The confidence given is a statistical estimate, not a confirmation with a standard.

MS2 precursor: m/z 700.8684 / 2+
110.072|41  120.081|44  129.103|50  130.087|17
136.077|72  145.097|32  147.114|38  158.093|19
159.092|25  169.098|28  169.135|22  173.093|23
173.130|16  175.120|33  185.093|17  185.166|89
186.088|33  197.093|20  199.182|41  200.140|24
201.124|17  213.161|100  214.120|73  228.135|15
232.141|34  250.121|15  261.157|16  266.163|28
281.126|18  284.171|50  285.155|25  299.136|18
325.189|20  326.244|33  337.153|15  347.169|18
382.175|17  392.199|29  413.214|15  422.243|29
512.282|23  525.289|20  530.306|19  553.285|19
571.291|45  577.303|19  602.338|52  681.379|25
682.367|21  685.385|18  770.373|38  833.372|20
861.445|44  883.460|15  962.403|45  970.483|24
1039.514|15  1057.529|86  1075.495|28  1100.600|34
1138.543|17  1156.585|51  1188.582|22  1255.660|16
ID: LVLIEDDDLNNK (near certain)
Molecular formula: C60H101N15O23
Precursor mass error: +2.0 ppm
Backbone bonds with an ion: 6 of 11
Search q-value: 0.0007
Neutral mass: 1399.722 Da
Order not shown by the fragments: L1-V2, D6-N10
Fragment assignments: 129.103 is y1-H2O, 130.087 is y1-NH3, 147.114 is y1, 185.166 is a2, 213.161 is b2, 261.157 is y2, 326.244 is b3, 833.372 is y7, 962.403 is y8, 1075.495 is y9, 1188.582 is y10
Likely co-fragmented peptide: VNANIGNSAVVSSIEEEVHK (3+, m/z 699.36): 214.120 is b2, 284.171 is y2, 285.155 is b3, 512.282 is b5, 770.373 is y6, 883.460 is y7, 970.483 is y8, 1156.585 is y10, 1255.660 is y11

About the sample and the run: Protease: trypsin. Fragmentation by HCD.